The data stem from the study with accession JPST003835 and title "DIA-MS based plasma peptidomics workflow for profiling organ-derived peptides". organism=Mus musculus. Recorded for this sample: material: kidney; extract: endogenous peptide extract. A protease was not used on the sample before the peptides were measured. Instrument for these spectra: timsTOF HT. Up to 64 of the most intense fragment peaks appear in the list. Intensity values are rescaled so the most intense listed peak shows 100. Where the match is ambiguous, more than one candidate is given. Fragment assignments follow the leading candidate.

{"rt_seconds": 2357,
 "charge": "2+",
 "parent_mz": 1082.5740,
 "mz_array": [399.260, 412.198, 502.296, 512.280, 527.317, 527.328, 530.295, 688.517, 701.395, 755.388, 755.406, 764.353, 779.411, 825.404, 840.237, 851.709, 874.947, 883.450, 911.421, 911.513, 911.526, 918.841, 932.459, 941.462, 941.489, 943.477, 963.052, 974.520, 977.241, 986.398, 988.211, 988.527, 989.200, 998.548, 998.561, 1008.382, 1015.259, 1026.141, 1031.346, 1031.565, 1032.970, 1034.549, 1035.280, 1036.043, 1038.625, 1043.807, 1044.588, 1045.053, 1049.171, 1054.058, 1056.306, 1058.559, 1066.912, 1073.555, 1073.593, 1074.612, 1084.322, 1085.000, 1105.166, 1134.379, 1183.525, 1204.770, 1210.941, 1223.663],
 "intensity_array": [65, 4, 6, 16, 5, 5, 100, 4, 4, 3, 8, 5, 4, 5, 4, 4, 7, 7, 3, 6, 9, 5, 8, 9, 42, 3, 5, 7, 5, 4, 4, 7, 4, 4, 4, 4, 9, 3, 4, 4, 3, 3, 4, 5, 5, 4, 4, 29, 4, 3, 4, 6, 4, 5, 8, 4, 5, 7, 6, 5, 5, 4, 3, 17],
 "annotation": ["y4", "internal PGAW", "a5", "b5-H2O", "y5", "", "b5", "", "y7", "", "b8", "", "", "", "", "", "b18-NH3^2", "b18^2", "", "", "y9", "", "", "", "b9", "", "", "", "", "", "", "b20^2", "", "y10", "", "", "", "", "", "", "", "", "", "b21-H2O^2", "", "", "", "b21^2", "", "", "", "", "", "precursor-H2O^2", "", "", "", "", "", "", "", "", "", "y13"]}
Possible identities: {"KSQSVPGAWPGASPLSSQPLLG": "90%"}
Chemical formula: C97H154N26O30
Calculated monoisotopic mass: 2163.1324 Da
Bonds covered: 10 of 21
Precursor neutral mass: 2163.133 Da
Order not shown by the fragments: K1-V5, P6-A8, P10-A12, P14-L15, P19-L20